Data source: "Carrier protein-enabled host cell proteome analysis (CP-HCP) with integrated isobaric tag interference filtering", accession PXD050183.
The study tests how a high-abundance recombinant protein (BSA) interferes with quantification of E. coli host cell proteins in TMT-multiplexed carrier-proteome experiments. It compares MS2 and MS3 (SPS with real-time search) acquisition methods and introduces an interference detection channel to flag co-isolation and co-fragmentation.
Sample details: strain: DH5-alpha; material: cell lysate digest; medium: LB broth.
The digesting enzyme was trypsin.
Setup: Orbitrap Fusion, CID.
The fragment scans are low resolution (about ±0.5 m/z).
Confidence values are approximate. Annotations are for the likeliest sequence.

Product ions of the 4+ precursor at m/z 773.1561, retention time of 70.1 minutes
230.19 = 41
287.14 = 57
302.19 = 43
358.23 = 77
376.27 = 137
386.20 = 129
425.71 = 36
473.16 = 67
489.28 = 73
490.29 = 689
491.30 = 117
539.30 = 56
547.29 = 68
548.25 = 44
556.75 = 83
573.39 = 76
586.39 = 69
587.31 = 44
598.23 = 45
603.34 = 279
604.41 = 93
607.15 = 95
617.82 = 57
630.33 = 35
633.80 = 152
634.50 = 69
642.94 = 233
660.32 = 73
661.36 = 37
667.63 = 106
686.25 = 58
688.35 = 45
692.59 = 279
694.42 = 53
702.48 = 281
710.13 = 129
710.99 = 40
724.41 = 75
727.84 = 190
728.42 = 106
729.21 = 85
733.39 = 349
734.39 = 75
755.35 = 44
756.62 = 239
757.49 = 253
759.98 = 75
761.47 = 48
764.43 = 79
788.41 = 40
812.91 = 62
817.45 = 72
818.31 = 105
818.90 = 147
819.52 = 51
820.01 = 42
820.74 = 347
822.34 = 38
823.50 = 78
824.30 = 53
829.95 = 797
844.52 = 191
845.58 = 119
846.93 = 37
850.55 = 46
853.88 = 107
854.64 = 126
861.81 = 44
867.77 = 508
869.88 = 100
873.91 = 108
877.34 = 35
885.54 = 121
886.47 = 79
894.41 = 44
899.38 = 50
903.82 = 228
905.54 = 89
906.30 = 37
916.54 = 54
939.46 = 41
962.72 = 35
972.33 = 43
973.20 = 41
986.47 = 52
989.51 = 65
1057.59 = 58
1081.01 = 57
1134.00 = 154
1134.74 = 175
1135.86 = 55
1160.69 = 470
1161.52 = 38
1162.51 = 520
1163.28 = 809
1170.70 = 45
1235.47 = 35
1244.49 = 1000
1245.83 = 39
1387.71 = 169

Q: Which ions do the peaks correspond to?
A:
376.27  y1 +K[TMT6plex]
490.29  y2 +N
603.34  y3 +I
823.50  y5 +GY
818.31  y13++
853.88  y14++ +A
903.82  y15++ +V
989.51  y17++ +TA
539.30  b3 +[TMT6plex]-THA
850.55  b6 +PVD
556.75  b8++ +FD
607.15  b9++ +T
642.94  b10++ +A
727.84  b12++ +VA
1134.00  b20++
756.62  b20+++
1162.51  b21++ +G
1244.49  b22++ +Y
829.95  b22+++
867.77  b23+++ +I
905.54  b24+++ +N
358.23  y1-H2O
586.39  y3-NH3
692.59  b11++ or y18-H2O+++
491.30  y2 isotope
604.41  y3 isotope

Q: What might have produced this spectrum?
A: {"[TMT6plex]-THAPVDFDTAVASTITSHDAGYINK[TMT6plex]": 0.99}

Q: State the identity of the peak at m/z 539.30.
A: The ion observed at m/z 539.30 is b3. It represents the first 3 residues (THA), charge 1+.

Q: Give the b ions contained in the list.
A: b3, b6, b8, b9, b10, b12, b20, b21, b22, b23 and b24.

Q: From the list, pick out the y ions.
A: y1, y2, y3, y5, y13, y14, y15 and y17.

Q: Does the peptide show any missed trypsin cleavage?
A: No missed sites.